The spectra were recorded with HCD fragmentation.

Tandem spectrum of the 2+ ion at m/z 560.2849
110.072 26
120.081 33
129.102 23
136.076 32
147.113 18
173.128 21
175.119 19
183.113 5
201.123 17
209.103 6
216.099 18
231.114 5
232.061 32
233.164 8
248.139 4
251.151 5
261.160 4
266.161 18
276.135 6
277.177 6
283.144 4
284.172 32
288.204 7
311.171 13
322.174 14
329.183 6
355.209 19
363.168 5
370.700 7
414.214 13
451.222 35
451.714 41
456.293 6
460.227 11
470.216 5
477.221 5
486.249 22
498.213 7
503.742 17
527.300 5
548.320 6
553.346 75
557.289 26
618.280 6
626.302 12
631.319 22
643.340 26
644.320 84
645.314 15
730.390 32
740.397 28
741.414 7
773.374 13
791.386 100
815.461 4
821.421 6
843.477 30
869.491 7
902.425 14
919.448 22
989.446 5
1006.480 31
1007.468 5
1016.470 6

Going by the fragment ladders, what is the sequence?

Given a precursor m/z of 560.2849 and a charge of 2+, the neutral mass equals 1118.555 Da.

y ladder as read from the C-terminus, with water plus a proton (19.018) as the base:
y1 147.113: +128.095 = K
y2 284.172: +137.059 = H
y3 355.209: +71.037 = A
y4 486.249: +131.040 = M
y5 557.289: +71.040 = A
y6 644.320: +87.031 = S
y7 791.386: +147.066 = F
y8 919.448: +128.062 = Q
y9 1006.480: +87.032 = S
From the final y ion to the full peptide (MH+): 113.08 = L/I

b series, read from the N-terminus, beginning at a proton (1.007):
b2 201.123: +200.116 = a gap that fits L/I + S, or T + V (order open)
b3 329.183: +128.060 = Q

The peptide in the match is LSQFSAMAHK, at 1118.554 Da by calculation. Telling L from I takes more than these masses.

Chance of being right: 99%
Peak annotations: {"imm. H": 110.072, "imm. F": 120.081, "y1-H2O": 129.102, "y1": 147.113, "a2": 173.128, "b2-H2O": 183.113, "b2": 201.123, "int. AH": 209.103, "int. SQ": 216.099, "int. QF-CO": 248.139, "y2-H2O": 266.161, "int. QF": 276.135, "y2": 284.172, "b3-H2O": 311.171, "b3": 329.183, "y3": 355.209, "int. SQF": 363.168, "y8-H2O^2": 451.222, "y8-NH3^2": 451.714, "y8^2": 460.227, "y4": 486.249, "y9^2": 503.742, "y5": 557.289, "y6-H2O": 626.302, "y6": 644.320, "y7-H2O": 773.374, "y7": 791.386, "y8-NH3": 902.425, "y8": 919.448, "y9-NH3": 989.446, "y9": 1006.480}